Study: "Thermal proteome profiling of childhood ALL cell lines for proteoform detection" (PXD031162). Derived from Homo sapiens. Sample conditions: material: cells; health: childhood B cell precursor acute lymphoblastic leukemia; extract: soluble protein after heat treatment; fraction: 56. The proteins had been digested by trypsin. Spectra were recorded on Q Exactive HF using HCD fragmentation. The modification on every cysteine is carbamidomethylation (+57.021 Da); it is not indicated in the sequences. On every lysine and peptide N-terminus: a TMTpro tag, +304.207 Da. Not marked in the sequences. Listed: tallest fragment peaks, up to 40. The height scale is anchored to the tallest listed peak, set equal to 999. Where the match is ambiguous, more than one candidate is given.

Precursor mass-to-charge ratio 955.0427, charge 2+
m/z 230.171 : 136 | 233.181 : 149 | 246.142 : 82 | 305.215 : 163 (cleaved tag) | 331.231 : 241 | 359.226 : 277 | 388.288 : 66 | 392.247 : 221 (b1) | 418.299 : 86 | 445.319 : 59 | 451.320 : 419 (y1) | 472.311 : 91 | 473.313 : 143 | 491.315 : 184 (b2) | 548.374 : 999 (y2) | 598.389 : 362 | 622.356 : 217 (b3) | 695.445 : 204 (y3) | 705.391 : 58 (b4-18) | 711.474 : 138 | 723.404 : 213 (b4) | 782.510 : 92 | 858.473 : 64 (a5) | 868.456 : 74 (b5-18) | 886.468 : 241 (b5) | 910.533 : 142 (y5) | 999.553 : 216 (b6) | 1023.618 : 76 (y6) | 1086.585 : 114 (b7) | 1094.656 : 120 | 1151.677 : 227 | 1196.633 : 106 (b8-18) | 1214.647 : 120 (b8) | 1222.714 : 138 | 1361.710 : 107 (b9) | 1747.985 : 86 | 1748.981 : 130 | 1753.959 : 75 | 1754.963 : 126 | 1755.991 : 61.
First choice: SVMTYLSQFPK
Match probability: 99%
Formula: C76[13C]14H143N15[15N]4O23S
Precursor mass error: +1.7 ppm
Cleavages seen: 10 of 10